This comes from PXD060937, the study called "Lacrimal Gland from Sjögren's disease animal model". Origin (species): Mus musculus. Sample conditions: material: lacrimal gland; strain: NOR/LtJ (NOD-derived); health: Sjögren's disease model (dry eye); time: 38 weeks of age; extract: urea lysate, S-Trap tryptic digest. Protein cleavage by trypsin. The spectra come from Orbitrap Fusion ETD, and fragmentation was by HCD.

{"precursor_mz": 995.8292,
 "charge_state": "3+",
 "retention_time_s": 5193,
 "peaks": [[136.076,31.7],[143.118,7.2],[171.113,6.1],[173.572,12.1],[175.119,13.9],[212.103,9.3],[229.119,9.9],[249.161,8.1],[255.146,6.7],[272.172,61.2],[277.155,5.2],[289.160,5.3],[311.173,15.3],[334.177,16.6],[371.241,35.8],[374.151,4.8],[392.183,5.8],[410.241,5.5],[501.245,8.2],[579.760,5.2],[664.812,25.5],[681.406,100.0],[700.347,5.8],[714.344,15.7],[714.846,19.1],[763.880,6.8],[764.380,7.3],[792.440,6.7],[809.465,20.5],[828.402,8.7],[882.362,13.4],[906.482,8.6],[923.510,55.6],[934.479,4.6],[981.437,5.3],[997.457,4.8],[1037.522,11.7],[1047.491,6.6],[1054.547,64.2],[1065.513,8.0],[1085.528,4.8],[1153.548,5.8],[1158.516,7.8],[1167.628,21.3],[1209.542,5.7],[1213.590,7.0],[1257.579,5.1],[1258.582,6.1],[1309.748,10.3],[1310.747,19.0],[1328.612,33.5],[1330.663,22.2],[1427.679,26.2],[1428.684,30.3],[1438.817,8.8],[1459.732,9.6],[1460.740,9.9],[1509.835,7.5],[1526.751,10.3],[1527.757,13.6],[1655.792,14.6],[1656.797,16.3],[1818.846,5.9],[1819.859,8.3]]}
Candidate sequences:
- AVYLGELSHDQDVVEYIMNQPNVVPR (confident)
Mods: none
Theoretical neutral mass: 2984.4702 Da
Precursor mass error: -1.5 ppm
Matched intensity: 82%
Bonds covered: 16 of 25
From protein: UDP-glucose:glycoprotein glucosyltransferase 1 (Uggt1, Q6P5E4)
Position in protein: 669-694
Species: Mus musculus
Order not shown by the fragments: A1-V2, L4-D10, P21-V23
Explained peaks:
- Y immonium, 136.076
- a2, 143.118
- b2, 171.113
- y1, 175.119
- int(PN), 212.103
- int(VE), 229.119
- int(YL-28), 249.161
- y2-17, 255.146
- y2, 272.172
- int(YL), 277.155
- int(PNV), 311.173
- b3, 334.177
- y3, 371.241
- int(MNQ), 374.151
- int(VEY), 392.183
- int(PNVV), 410.241
- b12^2, 664.812
- y6, 681.406
- b13^2, 714.344
- b13^2 isotope, 714.846
- b14^2, 763.880
- b14^2 isotope, 764.380
- y7-17, 792.440
- y7, 809.465
- b15^2, 828.402
- y8-17, 906.482
- y8, 923.510
- y9-17, 1037.522
- y9, 1054.547
- b10, 1085.528
- y10, 1167.628
- b11, 1213.590
- b12, 1328.612
- b13, 1427.679
- b13 isotope, 1428.684
- y12, 1459.732
- y12 isotope, 1460.740
- b14, 1526.751
- b14 isotope, 1527.757
- b15, 1655.792
- b15 isotope, 1656.797
- b16, 1818.846
- b16 isotope, 1819.859